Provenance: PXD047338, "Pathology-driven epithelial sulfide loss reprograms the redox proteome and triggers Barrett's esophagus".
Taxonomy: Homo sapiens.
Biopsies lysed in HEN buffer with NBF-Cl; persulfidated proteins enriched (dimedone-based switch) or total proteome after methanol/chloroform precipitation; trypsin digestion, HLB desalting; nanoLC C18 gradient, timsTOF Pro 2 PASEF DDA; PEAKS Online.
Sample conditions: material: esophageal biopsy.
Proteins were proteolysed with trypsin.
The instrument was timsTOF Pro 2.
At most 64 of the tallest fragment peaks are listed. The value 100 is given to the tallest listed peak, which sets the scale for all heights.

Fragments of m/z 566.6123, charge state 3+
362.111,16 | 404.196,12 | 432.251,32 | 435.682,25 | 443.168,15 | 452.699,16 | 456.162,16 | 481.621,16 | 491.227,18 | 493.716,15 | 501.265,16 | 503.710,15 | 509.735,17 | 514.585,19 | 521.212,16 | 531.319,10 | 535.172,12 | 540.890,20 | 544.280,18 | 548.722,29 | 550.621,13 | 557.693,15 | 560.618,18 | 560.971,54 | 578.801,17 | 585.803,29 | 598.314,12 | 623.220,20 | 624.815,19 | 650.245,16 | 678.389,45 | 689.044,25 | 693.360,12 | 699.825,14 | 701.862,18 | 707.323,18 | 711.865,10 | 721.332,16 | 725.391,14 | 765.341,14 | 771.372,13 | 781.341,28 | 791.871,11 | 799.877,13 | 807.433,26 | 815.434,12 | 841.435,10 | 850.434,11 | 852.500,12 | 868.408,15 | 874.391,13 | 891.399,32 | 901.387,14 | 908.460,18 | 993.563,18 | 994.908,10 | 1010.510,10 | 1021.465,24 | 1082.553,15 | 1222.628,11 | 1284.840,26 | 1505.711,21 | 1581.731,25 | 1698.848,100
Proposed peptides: {"VGKEDSSSTEFVEKR": 0.99}
Molecular formula: C71H116N20O28; Calculated mass: 1696.8268 Da; Precursor neutral mass: 1696.815 Da
Peak annotations: 432.251: y3, 514.585: y13^3, 531.319: y4, 560.618: precursor-H2O^3, 678.389: y5, 707.323: y12^2, 771.372: y13^2, 799.877: y14^2, 807.433: y6, 874.391: b9-NH3, 891.399: b9, 908.460: y7, 1082.553: y9, 1505.711: b14-H2O, 1581.731: y14-NH3